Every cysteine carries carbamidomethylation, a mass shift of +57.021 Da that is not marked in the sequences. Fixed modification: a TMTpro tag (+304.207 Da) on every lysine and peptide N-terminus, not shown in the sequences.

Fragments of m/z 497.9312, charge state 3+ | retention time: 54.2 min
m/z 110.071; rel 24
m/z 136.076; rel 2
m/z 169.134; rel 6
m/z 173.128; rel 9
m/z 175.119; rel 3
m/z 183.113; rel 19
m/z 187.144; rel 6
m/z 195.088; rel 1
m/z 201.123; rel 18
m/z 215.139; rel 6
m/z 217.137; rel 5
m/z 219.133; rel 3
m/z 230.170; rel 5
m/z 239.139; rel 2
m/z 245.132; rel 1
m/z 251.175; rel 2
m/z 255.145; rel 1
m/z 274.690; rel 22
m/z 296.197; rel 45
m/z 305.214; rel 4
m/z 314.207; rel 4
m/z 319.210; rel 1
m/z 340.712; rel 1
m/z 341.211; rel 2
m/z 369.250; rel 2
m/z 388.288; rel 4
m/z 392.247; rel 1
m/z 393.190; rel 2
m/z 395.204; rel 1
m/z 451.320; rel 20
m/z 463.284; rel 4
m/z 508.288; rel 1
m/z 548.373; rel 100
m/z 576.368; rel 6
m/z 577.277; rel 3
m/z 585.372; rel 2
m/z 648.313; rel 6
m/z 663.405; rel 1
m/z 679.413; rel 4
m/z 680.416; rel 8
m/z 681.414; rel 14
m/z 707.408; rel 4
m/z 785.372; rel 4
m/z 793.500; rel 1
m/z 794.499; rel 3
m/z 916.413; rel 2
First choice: SALMHACLER
Reliability: 0.99
Elemental formula: C56[13C]7H107N17[15N]2O18S2; Calculated mass: 1490.7658 Da; Mass error: +4.0 ppm
Assigned peaks:
  175.119 y1
  577.277 y4
  648.313 y5
  785.372 y6
  393.190 y6++
  916.413 y7
  392.247 b1
  463.284 b2
  576.368 b3
  707.408 b4
  548.373 a3
  679.413 a4
  217.137 LM-CO internal
  245.132 LM internal
  110.071 immonium H
  305.214 tag ion

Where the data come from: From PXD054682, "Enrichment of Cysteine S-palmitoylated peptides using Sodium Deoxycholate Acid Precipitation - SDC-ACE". The study's record names Acyrthosiphon pisum and Mus musculus. The sample: material: tissue membrane protein fraction (pooled TMT mix of six tissues); tmt channels: kidney, heart, brain, liver, brown adipose tissue, white adipose tissue (2 replicates each), tissue mixture; extract: SDC-ACE enriched de-palmitoylated peptides; method: TMTpro labelling, high pH RP fractionation, Orbitrap Exploris 480, HCD; fraction: high pH fraction 04. Enzyme used for proteolysis: trypsin. The spectra were recorded with HCD fragmentation.